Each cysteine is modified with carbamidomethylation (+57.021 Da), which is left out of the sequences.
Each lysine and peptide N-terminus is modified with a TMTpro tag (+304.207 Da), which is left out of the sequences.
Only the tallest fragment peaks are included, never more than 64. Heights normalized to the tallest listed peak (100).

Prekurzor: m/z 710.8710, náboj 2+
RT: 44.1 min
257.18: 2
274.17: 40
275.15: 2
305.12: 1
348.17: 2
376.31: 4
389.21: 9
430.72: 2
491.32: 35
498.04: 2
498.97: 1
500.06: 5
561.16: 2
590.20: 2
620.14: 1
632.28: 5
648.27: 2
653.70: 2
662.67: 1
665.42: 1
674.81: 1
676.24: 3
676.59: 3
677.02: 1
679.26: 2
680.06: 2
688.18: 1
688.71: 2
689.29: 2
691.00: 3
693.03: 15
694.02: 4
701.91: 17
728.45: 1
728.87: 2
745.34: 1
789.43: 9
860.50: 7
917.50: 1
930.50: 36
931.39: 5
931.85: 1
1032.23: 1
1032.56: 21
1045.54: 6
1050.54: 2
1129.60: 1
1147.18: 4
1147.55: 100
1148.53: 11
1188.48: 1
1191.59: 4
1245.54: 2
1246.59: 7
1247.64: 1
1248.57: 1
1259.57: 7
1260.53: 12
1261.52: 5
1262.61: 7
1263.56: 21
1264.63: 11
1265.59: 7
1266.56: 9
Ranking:
  ADGQIAGDDVR: 0.99
Mods: only the fixed ones; Elemental formula: C52[13C]7H98N16[15N]2O22; Calculated monoisotopic mass: 1419.7279 Da; Precursor error: -0.3 ppm; Cleavages seen: 9 of 10; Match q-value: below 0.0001; Protein's organism: Streptomyces formicae
Identified fragments: y2+ at 274.17; y3+ at 389.21; y6+ at 632.28; y9+ at 930.50; y10+ at 1045.54; b1+ at 376.31; b2+ at 491.32; b4+ at 676.24; b5+ at 789.43; b6+ at 860.50; b7+ at 917.50; b8+ at 1032.56; b9+ at 1147.55; b10+ at 1246.59; p-H2O++ at 701.91; y9+ 13C at 931.39; b9+ 13C at 1148.53; b10+ 13C at 1247.64

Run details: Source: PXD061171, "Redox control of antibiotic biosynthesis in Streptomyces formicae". The sample originates from Streptomyces formicae. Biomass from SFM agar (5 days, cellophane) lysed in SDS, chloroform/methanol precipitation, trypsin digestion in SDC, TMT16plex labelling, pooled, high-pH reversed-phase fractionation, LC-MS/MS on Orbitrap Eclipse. The sample: material: whole-cell biomass; medium: SFM agar; time: 5 days growth. Proteins were subjected to digestion with trypsin. For these measurements the instrument was Orbitrap Eclipse and fragmentation was done by CID. Fragments were measured at unit resolution, so match them within 0.5 m/z.